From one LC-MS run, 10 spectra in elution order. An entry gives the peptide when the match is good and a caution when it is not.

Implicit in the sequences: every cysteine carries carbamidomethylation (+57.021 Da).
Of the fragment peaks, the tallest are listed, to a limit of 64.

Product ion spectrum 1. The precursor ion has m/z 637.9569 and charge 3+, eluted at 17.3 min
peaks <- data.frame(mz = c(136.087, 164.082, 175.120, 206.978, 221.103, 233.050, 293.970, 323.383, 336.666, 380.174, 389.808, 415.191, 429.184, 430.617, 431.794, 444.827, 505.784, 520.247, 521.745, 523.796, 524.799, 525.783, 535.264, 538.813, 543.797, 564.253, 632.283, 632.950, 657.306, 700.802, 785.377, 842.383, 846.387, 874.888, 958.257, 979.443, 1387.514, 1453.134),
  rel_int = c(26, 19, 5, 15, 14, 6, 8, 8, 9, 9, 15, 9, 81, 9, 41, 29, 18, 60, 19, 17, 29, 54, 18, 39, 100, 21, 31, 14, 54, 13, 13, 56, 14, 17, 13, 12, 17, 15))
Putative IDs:
1. [+26.0157]-HGSGLGHSSSHGQHGSGSGR: 85%
2. none of these: 15%
Precursor mass error: +0.4 ppm | Measured neutral mass: 1910.849 Da | Order taken from the database: S3-G6, G15-G19
Assignments: 175.120 y1+ | 520.247 y6+ | 657.306 y7+ | 785.377 y8+ | 842.383 y9+ | 979.443 y10+ | 874.888 y19++ | 164.082 b1+ | 221.103 b2+ | 535.264 b6+ | 336.666 b7++ | 380.174 b8++ | 846.387 b9+ | 564.253 b12++ | 136.087 a1+ | 632.283 prec-NH3+++

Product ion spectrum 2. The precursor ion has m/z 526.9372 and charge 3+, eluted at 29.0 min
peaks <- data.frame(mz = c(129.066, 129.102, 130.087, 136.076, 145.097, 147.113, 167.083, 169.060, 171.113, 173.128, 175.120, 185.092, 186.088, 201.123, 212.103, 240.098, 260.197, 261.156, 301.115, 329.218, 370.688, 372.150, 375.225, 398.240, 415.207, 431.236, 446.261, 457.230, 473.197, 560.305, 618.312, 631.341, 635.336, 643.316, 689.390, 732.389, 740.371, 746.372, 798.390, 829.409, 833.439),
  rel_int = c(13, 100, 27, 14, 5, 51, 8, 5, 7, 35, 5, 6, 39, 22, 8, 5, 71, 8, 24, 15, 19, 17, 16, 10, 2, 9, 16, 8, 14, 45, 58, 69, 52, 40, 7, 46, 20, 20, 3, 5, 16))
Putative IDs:
1. KSISSDQTTANAN[+0.9840]IK: 99%
Precursor mass error: +0.1 ppm | Measured neutral mass: 1577.790 Da | Order taken from the database: K1-I3, S4-D6
Assignments: 147.113 y1+ | 260.197 y2+ | 375.225 y3+ | 446.261 y4+ | 560.305 y5+ | 631.341 y6+ | 732.389 y7+ | 833.439 y8+ | 329.218 b3+ | 618.312 b6+ | 746.372 b7+ | 129.102 y1-H2O+ | 130.087 y1-NH3+ | 398.240 b4-H2O+ | 829.409 b8-H2O+ | 415.207 b8-H2O++ | 173.128 internal-SI-CO | 186.088 internal-AN | 201.123 internal-SI | 301.115 internal-NAN[+0.9840] | 372.150 internal-ANAN[+0.9840]

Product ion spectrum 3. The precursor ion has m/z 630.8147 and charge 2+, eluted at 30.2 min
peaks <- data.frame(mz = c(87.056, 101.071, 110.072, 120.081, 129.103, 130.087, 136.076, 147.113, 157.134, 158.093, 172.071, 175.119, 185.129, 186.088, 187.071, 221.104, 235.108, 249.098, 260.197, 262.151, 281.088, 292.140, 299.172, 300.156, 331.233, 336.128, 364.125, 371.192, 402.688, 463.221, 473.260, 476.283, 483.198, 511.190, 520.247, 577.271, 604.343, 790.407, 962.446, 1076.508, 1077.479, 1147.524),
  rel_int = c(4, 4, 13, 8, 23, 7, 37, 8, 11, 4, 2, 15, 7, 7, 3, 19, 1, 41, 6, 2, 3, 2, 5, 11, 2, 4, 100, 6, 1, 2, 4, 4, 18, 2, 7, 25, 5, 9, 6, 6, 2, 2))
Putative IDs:
1. IANGN[+0.9840]GEQTLSR: 80%
2. IAN[+0.9840]GNGEQTLSR: 15%
The doubt is over which residue is modified.
Measured neutral mass: 1259.615 Da
Assignments (first sequence): 175.119 y1+ | 262.151 y2+ | 476.283 y4+ | 604.343 y5+ | 790.407 y7+ | 962.446 y9+ | 1076.508 y10+ | 1147.524 y11+ | 185.129 b2+ | 299.172 b3+ | 158.093 y1-NH3+ | 157.134 a2+ | 87.056 Imm-N | 101.071 Imm-Q

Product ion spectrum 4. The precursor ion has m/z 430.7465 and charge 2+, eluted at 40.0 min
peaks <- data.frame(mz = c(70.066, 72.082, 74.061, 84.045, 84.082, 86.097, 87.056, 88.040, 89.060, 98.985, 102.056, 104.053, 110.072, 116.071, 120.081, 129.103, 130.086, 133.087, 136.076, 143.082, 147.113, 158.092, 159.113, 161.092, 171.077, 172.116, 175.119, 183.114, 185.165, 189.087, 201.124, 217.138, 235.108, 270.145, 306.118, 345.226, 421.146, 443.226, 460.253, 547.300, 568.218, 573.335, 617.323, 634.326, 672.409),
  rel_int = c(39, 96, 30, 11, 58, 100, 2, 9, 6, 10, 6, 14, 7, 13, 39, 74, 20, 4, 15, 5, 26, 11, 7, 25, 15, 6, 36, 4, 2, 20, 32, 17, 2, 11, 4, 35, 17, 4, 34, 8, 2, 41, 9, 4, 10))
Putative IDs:
1. TSVLN[+0.9840]GLR: 99%
Precursor mass error: +2.5 ppm | Measured neutral mass: 859.478 Da | Order taken from the database: T1-S2, G6-L7
Assignments: 175.119 y1+ | 345.226 y3+ | 460.253 y4+ | 573.335 y5+ | 672.409 y6+ | 189.087 b2+ | 158.092 y1-NH3+ | 443.226 y4-NH3+ | 171.077 b2-H2O+ | 270.145 b3-H2O+ | 74.061 a1+ | 161.092 a2+ | 72.082 Imm-V | 86.097 Imm-L/I

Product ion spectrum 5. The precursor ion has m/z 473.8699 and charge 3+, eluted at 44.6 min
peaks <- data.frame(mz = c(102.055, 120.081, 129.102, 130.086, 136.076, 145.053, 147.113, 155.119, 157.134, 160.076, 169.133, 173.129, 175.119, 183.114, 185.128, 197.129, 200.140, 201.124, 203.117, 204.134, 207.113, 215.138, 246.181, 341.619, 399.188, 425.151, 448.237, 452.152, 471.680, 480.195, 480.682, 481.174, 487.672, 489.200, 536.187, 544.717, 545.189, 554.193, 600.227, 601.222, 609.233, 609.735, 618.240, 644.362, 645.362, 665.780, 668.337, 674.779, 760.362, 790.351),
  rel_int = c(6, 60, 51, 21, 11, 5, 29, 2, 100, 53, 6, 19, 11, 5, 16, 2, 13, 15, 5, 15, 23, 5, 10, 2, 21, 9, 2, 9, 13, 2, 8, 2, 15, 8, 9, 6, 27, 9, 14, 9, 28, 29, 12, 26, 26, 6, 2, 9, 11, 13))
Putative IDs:
1. ALEESNYELEGK with a calcium ion in place of two protons (+37.947 Da) (unlocalised): 40%
2. none of these: 60%
Measured neutral mass: 1418.588 Da
Assignments: 147.113 y1+ | 204.134 y2+ | 489.200 y8++ | 618.240 y10++ | 674.779 y11++ | 185.128 b2+ | 129.102 y1-H2O+ | 130.086 y1-NH3+ | 480.195 y8-H2O++ | 480.682 y8-NH3++ | 544.717 y9-H2O++ | 609.233 y10-H2O++ | 665.780 y11-H2O++ | 157.134 a2+ | 102.055 Imm-E | 136.076 Imm-Y | 609.735 y10-H2O++ isotope

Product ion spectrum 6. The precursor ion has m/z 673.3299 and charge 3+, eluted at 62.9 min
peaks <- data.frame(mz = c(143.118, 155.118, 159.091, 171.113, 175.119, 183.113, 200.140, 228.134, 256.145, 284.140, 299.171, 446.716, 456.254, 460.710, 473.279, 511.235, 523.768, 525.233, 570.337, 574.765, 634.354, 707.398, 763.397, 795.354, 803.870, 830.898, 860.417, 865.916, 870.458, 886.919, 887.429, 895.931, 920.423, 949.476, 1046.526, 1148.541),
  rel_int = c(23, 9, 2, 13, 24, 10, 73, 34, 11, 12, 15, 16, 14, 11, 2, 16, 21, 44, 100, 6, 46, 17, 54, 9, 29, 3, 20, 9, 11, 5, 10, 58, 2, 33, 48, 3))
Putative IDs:
1. NIAIGGVQEEVYHPNALR with a calcium ion in place of two protons (+37.947 Da); the site is not settled: 90%
Measured neutral mass: 2016.968 Da
Assignments: 175.119 y1+ | 473.279 y4+ | 570.337 y5+ | 707.398 y6+ | 870.458 y7+ | 803.870 y14++ | 860.417 y15++ | 895.931 y16++ | 228.134 b2+ | 299.171 b3+ | 920.423 b9+ | 1148.541 b11+ | 456.254 y4-NH3+ | 795.354 y14-NH3++ | 886.919 y16-H2O++ | 887.429 y16-NH3++ | 200.140 a2+ | 143.118 internal-IG-CO | 171.113 internal-IG

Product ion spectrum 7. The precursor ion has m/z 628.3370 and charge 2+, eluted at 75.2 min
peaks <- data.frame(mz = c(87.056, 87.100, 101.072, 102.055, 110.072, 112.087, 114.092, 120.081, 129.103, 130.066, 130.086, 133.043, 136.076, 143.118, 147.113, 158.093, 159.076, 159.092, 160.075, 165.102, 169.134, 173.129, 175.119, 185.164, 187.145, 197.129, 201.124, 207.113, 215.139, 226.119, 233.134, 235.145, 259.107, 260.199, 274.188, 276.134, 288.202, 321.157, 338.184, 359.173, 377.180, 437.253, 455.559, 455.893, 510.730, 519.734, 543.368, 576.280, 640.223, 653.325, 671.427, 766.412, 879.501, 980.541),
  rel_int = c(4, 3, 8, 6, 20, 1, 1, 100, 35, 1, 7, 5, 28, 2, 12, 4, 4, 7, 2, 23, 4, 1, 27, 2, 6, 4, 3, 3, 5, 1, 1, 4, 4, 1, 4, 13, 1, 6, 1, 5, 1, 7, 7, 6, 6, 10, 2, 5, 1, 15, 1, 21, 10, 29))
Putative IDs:
1. FQTILSEVYR: 99%
Precursor mass error: -1.1 ppm | Measured neutral mass: 1254.659 Da | Order taken from the database: F1-Q2, S6-E7
Assignments: 175.119 y1+ | 338.184 y2+ | 437.253 y3+ | 653.325 y5+ | 766.412 y6+ | 879.501 y7+ | 980.541 y8+ | 276.134 b2+ | 377.180 b3+ | 158.093 y1-NH3+ | 321.157 y2-NH3+ | 259.107 b2-NH3+ | 359.173 b3-H2O+ | 173.129 internal-LS-CO | 187.145 internal-TI-CO | 197.129 internal-TI-H2O | 201.124 internal-LS | 215.139 internal-TI | 101.072 Imm-Q | 102.055 Imm-E | 112.087 Imm-R-NH3 | 120.081 Imm-F | 136.076 Imm-Y

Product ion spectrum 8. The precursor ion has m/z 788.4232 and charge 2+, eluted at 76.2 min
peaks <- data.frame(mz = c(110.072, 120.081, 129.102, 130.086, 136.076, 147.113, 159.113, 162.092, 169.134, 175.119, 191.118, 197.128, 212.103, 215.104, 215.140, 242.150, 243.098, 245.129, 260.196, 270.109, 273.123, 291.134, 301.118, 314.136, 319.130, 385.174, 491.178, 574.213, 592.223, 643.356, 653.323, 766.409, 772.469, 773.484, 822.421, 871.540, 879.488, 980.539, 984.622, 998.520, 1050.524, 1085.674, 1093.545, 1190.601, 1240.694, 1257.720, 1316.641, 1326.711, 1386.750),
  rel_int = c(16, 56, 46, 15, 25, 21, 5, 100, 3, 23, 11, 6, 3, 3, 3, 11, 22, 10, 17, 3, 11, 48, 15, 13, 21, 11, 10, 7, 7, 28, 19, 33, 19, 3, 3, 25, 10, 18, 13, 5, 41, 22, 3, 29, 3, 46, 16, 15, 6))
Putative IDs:
1. [+42.0106]-FEGDTLVNRIELK: 85%
2. none of these: 15%
Precursor mass error: +0.9 ppm | Measured neutral mass: 1574.832 Da | Order taken from the database: G3-D4, N8-E11
Assignments: 147.113 y1+ | 260.196 y2+ | 772.469 y6+ | 871.540 y7+ | 984.622 y8+ | 1085.674 y9+ | 1257.720 y11+ | 1386.750 y12+ | 319.130 b2+ | 491.178 b4+ | 592.223 b5+ | 1316.641 b11+ | 129.102 y1-H2O+ | 130.086 y1-NH3+ | 1240.694 y11-NH3+ | 301.118 b2-H2O+ | 574.213 b5-H2O+ | 162.092 a1+ | 291.134 a2+ | 197.128 internal-TL-H2O | 215.140 internal-TL | 120.081 Imm-F

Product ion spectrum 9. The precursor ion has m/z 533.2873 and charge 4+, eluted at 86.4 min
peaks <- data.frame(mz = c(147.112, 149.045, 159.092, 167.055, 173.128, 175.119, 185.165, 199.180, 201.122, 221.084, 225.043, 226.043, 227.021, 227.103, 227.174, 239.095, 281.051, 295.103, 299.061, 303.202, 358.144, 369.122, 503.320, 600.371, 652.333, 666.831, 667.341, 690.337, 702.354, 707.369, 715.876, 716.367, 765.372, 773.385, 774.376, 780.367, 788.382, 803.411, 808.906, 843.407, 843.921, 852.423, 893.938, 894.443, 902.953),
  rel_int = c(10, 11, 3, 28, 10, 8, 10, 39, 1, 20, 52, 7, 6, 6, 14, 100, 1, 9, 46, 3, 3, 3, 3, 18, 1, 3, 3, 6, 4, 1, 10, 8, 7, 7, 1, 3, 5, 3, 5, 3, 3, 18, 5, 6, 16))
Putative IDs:
1. IIVTSADVLHSWAVPSLGVK plus a calcium ion in place of two protons (+37.947 Da), site not determined: 40%
2. none of these: 60%
Measured neutral mass: 2129.120 Da
Assignments: 147.112 y1+ | 303.202 y3+ | 503.320 y5+ | 600.371 y6+ | 773.385 y14++ | 808.906 y15++ | 852.423 y16++ | 902.953 y17++ | 227.174 b2+ | 893.938 y17-H2O++ | 894.443 y17-NH3++ | 199.180 a2+ | 159.092 Imm-W

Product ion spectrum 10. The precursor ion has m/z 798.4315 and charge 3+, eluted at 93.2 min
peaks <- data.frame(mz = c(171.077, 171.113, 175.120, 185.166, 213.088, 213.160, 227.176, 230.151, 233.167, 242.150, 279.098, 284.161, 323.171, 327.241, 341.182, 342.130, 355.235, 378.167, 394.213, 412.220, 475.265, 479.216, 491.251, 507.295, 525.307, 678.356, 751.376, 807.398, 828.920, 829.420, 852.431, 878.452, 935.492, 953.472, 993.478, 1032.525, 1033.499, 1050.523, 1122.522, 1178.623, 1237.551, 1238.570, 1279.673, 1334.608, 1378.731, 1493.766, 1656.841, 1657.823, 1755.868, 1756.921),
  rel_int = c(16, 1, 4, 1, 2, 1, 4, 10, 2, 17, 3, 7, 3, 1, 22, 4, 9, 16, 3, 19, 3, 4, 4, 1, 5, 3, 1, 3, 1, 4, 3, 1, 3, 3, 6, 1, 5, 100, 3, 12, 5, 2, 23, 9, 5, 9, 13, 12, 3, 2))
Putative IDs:
1. [+42.0106]-GALGALLVYDVTKPTTFENVSR: 85%
2. none of these: 15%
Precursor mass error: +3.7 ppm | Measured neutral mass: 2392.273 Da | Order taken from the database: G1-A2, F17-E18, N19-S21
Assignments: 175.120 y1+ | 475.265 y4+ | 751.376 y6+ | 852.431 y7+ | 953.472 y8+ | 1050.523 y9+ | 1178.623 y10+ | 1279.673 y11+ | 1378.731 y12+ | 1493.766 y13+ | 1656.841 y14+ | 828.920 y14++ | 878.452 y15++ | 171.077 b2+ | 284.161 b3+ | 341.182 b4+ | 412.220 b5+ | 525.307 b6+ | 1032.525 y9-H2O+ | 1033.499 y9-NH3+ | 323.171 b4-H2O+ | 394.213 b5-H2O+ | 507.295 b6-H2O+ | 171.113 internal-LG | 185.166 internal-LV-CO | 213.160 internal-LV | 227.176 internal-LL | 230.151 internal-TK | 242.150 internal-ALG | 279.098 internal-YD | 355.235 internal-LGAL | 378.167 internal-VYD | 479.216 internal-YDVT | 491.251 internal-LVYD

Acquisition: Origin (species): Arabidopsis thaliana. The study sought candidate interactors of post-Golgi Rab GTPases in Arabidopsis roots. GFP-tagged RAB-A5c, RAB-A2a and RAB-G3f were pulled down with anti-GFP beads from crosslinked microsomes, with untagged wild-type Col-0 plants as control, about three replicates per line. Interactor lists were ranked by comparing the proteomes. Digest: trypsin. Instrument: Q Exactive.